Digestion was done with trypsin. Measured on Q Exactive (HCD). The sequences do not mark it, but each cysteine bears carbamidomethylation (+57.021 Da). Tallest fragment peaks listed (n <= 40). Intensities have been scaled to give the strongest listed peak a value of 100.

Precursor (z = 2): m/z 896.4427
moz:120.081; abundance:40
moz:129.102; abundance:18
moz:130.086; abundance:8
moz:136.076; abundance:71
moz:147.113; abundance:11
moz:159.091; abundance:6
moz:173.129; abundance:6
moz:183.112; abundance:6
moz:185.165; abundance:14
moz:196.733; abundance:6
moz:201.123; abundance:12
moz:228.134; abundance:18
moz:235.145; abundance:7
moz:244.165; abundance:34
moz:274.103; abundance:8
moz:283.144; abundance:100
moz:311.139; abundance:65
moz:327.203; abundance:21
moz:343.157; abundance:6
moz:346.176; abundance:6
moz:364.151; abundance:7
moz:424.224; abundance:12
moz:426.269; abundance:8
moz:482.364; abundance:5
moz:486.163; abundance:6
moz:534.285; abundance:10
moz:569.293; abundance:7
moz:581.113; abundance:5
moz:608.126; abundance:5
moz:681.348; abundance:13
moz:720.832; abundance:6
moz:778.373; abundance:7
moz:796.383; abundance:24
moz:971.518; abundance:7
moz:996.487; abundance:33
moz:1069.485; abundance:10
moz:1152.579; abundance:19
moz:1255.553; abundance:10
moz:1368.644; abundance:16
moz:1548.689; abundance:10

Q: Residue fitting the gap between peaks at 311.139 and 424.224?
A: The gap is 113.085, which matches leucine or isoleucine (L/I), residue mass 113.084.

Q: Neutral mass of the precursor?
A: M = (m/z − 1.00728) × 2 = 1790.871 Da.

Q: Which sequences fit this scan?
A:
- FYLSEGVTVDFTNTAK	0.99

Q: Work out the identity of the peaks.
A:
- a2, 283.144
- immonium Y, 136.076
- b2, 311.139
- immonium F, 120.081
- b9, 996.487
- b7, 796.383
- y11, 1152.579
- y1-H2O, 129.102
- y13, 1368.644
- y6, 681.348
- y2-NH3, 201.123
- b3, 424.224
- y1, 147.113
- y5, 534.285
- int. SEG, 274.103
- y1-NH3, 130.086
- int. DFT, 364.151
- b7-H2O, 778.373

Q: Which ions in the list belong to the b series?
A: b2, b3, b7 and b9.

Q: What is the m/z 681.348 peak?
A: At m/z 681.348 the ion is y6, which denotes the last 6 residues (FTNTAK), charge 1+.